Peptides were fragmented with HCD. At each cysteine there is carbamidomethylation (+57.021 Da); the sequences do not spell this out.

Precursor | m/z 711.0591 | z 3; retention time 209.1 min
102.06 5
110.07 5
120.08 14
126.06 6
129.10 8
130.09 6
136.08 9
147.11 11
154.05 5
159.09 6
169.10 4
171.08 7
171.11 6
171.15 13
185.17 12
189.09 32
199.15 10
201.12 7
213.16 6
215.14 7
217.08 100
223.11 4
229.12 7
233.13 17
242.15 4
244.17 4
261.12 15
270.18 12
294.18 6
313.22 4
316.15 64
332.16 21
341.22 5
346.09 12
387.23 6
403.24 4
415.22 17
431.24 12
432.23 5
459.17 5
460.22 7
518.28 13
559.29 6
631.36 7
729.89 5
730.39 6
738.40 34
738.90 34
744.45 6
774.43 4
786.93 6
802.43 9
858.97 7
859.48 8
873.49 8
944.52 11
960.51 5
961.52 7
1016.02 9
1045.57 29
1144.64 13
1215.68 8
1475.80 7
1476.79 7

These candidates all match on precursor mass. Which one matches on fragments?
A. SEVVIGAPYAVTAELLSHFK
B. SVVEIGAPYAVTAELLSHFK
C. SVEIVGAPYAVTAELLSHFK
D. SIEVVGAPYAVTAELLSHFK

Option A. Match counts for b and y ions: 18 for A, 16 for B, 15 for C and 15 for D.

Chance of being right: 99%
Explained peaks:
immonium E 102.06
immonium H 110.07
immonium F 120.08
y1-H2O 129.10
y1-NH3 130.09
immonium Y 136.08
y1 147.11
int AP 169.10
int IG 171.11
int VV-CO 171.15
int VI-CO 185.17
a2 189.09
int VV 199.15
int VT 201.12
int VI 213.16
b2 217.08
int EV 229.12
int PY-CO 233.13
int IGA 242.15
int PY 261.12
int VIG 270.18
y2 294.18
b3 316.15
int APY 332.16
int VIGA 341.22
a4 387.23
b4 415.22
y3 431.24
y4 518.28
y5 631.36
y13-NH3 2+ 729.89
y13-NH3 2+ isotope 730.39
y13 2+ 738.40
y13 2+ isotope 738.90
y6 744.45
y15 2+ 802.43
y16 2+ 858.97
y16 2+ isotope 859.48
y7 873.49
y8 944.52
y9 1045.57
y10 1144.64
y11 1215.68
y13 1475.80
y13 isotope 1476.79